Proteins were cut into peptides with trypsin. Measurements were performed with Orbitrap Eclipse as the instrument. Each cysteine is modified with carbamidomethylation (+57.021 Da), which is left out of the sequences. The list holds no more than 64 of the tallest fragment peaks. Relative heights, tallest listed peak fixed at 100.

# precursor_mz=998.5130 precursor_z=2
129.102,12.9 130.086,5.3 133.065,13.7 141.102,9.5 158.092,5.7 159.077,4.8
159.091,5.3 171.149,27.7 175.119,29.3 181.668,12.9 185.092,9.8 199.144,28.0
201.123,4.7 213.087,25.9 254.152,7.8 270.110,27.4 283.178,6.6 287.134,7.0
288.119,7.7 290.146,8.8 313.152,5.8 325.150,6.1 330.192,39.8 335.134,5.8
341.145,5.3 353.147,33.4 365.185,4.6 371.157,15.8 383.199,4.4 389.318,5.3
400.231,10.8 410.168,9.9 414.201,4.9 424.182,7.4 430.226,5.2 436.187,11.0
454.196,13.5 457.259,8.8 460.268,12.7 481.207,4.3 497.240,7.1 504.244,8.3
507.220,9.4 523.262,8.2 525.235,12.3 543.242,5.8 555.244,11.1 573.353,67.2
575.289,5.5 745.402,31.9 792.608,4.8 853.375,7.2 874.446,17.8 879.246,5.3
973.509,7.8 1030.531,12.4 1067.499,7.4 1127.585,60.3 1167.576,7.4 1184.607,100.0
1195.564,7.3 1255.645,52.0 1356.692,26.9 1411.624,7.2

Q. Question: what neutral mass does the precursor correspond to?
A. (m/z − 1.00728) × 2 = 1995.011 Da.

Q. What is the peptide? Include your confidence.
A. VVAPDGTTAGPGVEGDLWVR, 0.99

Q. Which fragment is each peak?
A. 158.092 -> y1-NH3; 159.077 -> int. GT; 159.091 -> imm. W; 171.149 -> a2; 175.119 -> y1; 185.092 -> int. PD-CO; 199.144 -> b2; 213.087 -> int. PD; 254.152 -> int. PGV; 270.110 -> int. PDG; 341.145 -> int. APDG; 371.157 -> int. PDGT; 460.268 -> y3; 543.242 -> int. PDGTTA; 555.244 -> int. PGVEGD; 573.353 -> y4; 745.402 -> y6; 874.446 -> y7; 973.509 -> y8; 1030.531 -> y9; 1127.585 -> y10; 1167.576 -> y11-NH3; 1184.607 -> y11; 1255.645 -> y12; 1356.692 -> y13

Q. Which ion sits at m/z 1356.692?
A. The ion observed at m/z 1356.692 is y13. It represents the last 13 residues (TAGPGVEGDLWVR), charge 1+.